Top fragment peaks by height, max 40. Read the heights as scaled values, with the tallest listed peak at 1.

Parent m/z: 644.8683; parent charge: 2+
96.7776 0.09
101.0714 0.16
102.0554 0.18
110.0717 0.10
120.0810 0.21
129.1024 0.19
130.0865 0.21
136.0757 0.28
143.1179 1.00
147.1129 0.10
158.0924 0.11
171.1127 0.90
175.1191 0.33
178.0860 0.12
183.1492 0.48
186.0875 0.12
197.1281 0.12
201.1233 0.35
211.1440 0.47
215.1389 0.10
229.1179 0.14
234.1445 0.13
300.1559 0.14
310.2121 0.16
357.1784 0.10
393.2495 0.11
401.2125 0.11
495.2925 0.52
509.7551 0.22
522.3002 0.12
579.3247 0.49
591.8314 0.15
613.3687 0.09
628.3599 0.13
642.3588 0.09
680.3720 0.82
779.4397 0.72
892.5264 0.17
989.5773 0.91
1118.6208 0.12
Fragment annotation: {"a2": 143.1179, "y9": 989.5773, "b2": 171.1127, "y6": 680.3720, "y7": 779.4397, "y9²⁺": 495.2925, "y5": 579.3247, "internal PI-CO": 183.1492, "internal PI": 211.1440, "internal VT": 201.1233, "y1": 175.1191, "imm. Y": 136.0757, "imm. E": 102.0554, "y8": 892.5264, "internal PIV": 310.2121, "b3": 300.1559, "internal VE": 229.1179, "y4": 522.3002, "y10": 1118.6208, "y1-NH3": 158.0924}
Best candidate: AVEPIVTGAYLR (0.99)
Mods: none | Formula: C59H97N15O17 | Calculated mass: 1287.7187 Da | Error: +2.6 ppm | Explained intensity: 76% | Observed mass: 1287.722 Da | Specificity: one end was not made by the enzyme

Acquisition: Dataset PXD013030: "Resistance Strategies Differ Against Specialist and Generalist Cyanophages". Proteins were digested with trypsin. Tandem mass spectra were obtained on Q Exactive by means of HCD fragmentation.